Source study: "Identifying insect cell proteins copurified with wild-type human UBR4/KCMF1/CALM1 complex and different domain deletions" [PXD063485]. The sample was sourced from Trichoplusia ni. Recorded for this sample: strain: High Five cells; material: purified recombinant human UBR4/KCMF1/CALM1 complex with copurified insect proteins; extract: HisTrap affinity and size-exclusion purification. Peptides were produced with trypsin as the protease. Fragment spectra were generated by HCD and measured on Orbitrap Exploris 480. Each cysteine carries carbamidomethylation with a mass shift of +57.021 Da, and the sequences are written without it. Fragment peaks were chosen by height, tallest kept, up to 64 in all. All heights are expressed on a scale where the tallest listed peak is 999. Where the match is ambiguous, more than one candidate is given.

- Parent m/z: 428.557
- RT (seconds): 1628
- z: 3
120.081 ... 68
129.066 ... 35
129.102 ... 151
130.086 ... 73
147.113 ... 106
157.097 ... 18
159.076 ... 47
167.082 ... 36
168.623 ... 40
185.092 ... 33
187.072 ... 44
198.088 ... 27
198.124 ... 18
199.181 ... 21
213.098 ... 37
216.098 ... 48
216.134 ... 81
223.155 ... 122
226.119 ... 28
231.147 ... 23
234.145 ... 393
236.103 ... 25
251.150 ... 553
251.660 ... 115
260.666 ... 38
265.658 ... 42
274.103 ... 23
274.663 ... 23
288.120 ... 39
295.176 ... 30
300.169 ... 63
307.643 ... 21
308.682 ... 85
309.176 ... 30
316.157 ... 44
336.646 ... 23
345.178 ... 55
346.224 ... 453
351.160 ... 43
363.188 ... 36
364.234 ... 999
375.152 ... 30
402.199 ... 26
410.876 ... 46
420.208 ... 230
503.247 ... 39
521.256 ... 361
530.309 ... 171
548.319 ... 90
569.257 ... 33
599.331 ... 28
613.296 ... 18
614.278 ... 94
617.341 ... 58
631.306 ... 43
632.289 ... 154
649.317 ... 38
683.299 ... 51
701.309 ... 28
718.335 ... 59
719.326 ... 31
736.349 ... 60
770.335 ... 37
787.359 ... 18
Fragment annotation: 147.11 is y(1) +K, 234.15 is y(2) +S, 363.19 is y(3) +E, 420.21 is y(4) +G, 521.26 is y(5) +T, 649.32 is y(6) +Q, 736.35 is y(7) +S, 251.15 is b(2) +HL, 364.23 is b(3) +I, 231.15 is b(4)^2+ +P, 548.32 is b(5) +S, 274.66 is b(5)^2+, 129.10 is y(1)-H2O, 130.09 is y(1)-NH3, 216.13 is y(2)-H2O, 345.18 is y(3)-H2O, 402.20 is y(4)-H2O, 503.25 is y(5)-H2O, 631.31 is y(6)-H2O, 632.29 is y(6)-NH3, 316.16 is y(6)-H2O^2+, 718.34 is y(7)-H2O, 719.33 is y(7)-NH3, 346.22 is b(3)-H2O, 530.31 is b(5)-H2O, 265.66 is b(5)-H2O^2+, 617.34 is b(6)-H2O, 309.18 is b(6)-H2O^2+, 223.16 is a(2), 157.10 is internal-PS-CO, 159.08 is internal-TG, 167.08 is internal-PS-H2O, 185.09 is internal-PS, 187.07 is internal-GE, 198.09 is internal-SQ-H2O, 216.10 is internal-SQ, 274.10 is internal-GES, 288.12 is internal-TGE, 375.15 is internal-TGES
Hits:
- HLIPSSQTGESK | confident, 99%
Formula: C54H90N16O20
Cleavages seen: 10 of 11
Neutral mass: 1282.649 Da